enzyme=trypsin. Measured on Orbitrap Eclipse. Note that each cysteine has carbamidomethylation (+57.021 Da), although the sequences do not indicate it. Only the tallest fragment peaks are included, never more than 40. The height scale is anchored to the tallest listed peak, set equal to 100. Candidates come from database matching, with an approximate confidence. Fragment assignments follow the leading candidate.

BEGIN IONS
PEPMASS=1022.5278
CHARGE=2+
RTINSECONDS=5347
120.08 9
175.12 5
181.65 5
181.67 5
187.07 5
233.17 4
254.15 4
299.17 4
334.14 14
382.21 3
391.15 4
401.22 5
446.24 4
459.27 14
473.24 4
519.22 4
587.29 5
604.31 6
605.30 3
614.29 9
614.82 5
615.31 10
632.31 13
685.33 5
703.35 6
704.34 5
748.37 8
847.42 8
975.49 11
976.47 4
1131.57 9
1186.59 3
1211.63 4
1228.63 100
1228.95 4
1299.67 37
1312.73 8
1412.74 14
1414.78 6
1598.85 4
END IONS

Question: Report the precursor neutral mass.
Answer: The m/z less the proton mass (1.00728), all multiplied by 2, is 2043.041 Da.

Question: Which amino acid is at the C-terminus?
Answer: It is arginine (R).

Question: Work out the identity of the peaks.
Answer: {"F immonium": 120.08, "y1": 175.12, "b2": 187.07, "PGV internal": 254.15, "LGGA internal": 299.17, "b3": 334.14, "PGVQ internal": 382.21, "y5": 459.27, "a7": 604.31, "b7-H2O": 614.29, "y13²⁺": 614.82, "b7": 632.31, "y8": 748.37, "y9": 847.42, "y10": 975.49, "y12": 1131.57, "y13": 1228.63, "y14": 1299.67, "y15": 1412.74}

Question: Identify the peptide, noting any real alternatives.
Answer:
  GEFLGGAIAPGVQVSSDAAAAR (high, 99%)

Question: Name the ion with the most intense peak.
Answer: The m/z 1228.63 peak is y13, meaning the last 13 residues (PGVQVSSDAAAAR), charge 1+.

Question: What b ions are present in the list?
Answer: b2, b3 and b7.

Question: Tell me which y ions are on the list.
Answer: y1, y5, y8, y9, y10, y12, y13, y14 and y15.